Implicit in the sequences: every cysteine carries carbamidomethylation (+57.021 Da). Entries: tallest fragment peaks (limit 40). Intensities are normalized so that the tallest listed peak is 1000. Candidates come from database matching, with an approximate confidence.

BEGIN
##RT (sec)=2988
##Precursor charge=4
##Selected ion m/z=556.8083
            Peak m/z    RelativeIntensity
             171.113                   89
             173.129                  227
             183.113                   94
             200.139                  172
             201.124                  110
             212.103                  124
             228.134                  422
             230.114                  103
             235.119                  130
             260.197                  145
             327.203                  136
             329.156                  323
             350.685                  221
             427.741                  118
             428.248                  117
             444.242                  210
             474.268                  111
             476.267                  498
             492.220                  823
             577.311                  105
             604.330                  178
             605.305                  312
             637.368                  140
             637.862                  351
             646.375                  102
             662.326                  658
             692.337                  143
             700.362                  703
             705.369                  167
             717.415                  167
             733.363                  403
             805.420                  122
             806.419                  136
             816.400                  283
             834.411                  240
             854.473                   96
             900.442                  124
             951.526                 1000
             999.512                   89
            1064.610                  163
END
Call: RGDYLGATVQVIPHITNEIK (confidence 0.99)
Elemental formula: C99H162N28O30; Theoretical neutral mass: 2223.2012 Da; Intensity explained: 83%; Backbone bonds with an ion: 13 of 19; Protein: CTP synthase (pyrG, Q7N836); Measured neutral mass: 2223.204 Da
Matched peaks: internal-LG (171.113), internal-TV-CO (173.129), internal-TV-H2O (183.113), internal-VQ-CO (200.139), internal-TV (201.124), internal-GAT-H2O (212.103), internal-VQ (228.134), internal-GAT (230.114), internal-PH (235.119), y2 (260.197), internal-VQV (327.203), b3 (329.156), y7++ (427.741), internal-TVQV (428.248), y8++ (476.267), b4 (492.220), a5 (577.311), y5 (604.330), b5 (605.305), y11-NH3++ (637.862), y11++ (646.375), b6 (662.326), internal-PHITNE (692.337), a7 (705.369), y6 (717.415), b7 (733.363), a8 (806.419), b8-H2O (816.400), b8 (834.411), y7 (854.473), y8 (951.526), y9 (1064.610)

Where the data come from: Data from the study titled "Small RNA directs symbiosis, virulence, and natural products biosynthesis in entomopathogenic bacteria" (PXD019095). The sample is from Photorhabdus laumondii. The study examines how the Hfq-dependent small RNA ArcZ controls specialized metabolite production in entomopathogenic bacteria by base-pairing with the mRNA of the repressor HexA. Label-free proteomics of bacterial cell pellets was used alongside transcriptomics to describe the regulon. Digestion was done with trypsin. Mass spectrometer used: Q Exactive.